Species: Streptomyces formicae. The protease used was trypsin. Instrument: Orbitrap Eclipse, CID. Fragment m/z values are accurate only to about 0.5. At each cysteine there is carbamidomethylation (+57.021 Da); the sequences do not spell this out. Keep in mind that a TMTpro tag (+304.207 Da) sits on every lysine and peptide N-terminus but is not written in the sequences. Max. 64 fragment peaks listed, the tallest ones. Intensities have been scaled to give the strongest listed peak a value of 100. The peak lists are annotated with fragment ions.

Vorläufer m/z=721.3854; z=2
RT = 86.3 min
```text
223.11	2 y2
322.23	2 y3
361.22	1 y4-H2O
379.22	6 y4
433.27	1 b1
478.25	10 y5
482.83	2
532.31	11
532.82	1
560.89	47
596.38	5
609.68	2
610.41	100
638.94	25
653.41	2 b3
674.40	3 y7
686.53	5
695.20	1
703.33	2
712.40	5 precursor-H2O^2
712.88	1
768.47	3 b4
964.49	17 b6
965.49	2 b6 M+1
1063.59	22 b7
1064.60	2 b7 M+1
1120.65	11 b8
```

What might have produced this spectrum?
QGYDPVVGVGF, firm, 99%

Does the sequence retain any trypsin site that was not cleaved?
It has none.

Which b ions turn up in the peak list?
b1, b3, b4, b6, b7 and b8.

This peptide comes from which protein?
Nucleoside ABC transporter, periplasmic nucleoside-binding protein (KY5_5017, A0A291QF21), residues 109 to 119.